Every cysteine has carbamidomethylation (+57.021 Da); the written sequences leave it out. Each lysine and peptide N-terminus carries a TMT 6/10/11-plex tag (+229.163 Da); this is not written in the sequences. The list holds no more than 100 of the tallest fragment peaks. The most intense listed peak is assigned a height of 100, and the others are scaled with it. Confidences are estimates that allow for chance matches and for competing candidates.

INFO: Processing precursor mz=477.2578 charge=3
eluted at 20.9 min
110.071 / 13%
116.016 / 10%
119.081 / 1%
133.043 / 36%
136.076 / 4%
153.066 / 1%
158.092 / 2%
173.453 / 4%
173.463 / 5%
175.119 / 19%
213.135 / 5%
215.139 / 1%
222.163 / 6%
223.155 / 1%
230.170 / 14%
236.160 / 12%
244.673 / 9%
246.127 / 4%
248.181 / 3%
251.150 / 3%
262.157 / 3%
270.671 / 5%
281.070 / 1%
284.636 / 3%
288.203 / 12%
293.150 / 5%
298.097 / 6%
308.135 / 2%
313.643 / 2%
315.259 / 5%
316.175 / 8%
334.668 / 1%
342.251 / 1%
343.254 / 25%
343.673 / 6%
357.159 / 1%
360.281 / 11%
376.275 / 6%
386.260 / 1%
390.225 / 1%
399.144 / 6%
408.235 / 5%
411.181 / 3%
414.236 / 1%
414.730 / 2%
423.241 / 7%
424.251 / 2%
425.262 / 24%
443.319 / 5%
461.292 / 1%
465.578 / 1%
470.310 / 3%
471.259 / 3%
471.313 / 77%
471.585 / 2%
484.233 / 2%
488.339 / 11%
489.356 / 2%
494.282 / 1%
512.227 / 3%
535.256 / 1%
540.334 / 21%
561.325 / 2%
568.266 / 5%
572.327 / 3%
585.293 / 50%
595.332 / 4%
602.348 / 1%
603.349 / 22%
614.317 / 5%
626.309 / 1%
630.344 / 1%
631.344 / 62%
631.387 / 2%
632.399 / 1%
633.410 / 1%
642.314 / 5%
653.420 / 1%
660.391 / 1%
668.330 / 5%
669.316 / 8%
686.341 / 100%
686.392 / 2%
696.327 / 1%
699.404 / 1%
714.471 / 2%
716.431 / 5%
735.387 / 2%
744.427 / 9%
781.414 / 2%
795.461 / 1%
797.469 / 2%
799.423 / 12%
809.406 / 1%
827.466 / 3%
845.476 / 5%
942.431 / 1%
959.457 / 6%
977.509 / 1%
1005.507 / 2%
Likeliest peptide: LQCITCHLR (prob. 0.99)
Calculated monoisotopic mass: 1428.7533 Da
Mass error: -1.2 ppm
Bonds covered: 8 of 8
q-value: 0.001
Organism: Homo sapiens
Neutral mass: 1428.752 Da
Cleavage: one end was not made by the enzyme
Residues whose order the peaks leave open: none
Matched peaks:
- 175.119: y_1
- 288.203: y_2
- 425.262: y_3
- 213.135: y_3^2
- 585.293: y_4
- 293.150: y_4^2
- 686.341: y_5
- 343.673: y_5^2
- 799.423: y_6
- 959.457: y_7
- 343.254: b_1
- 471.313: b_2
- 631.344: b_3
- 744.427: b_4
- 845.476: b_5
- 1005.507: b_6
- 158.092: y_1-NH3
- 408.235: y_3-NH3
- 568.266: y_4-NH3
- 284.636: y_4-NH3^2
- 668.330: y_5-H2O
- 669.316: y_5-NH3
- 334.668: y_5-H2O^2
- 781.414: y_6-H2O
- 942.431: y_7-NH3
- 535.256: y_8-H2O^2
- 614.317: b_3-NH3
- 827.466: b_5-H2O
- 315.259: a_1
- 443.319: a_2
- 603.349: a_3
- 716.431: a_4
- 977.509: a_6
- 471.259: p-H2O^3
- 471.585: p-NH3^3
- 215.139: internal-IT
- 223.155: internal-HL-CO
- 251.150: internal-HL
- 298.097: internal-CH
- 399.144: internal-TCH
- 411.181: internal-CHL
- 512.227: internal-ITCH
- 110.071: imm H
- 133.043: imm C(cam)
- 230.170: intact tag

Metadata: Organism: Homo sapiens. Experimental condition: material: sperm from semen; clinical group: normal. Protein cleavage by trypsin. The instrument was Orbitrap Fusion, and the fragmentation method was HCD.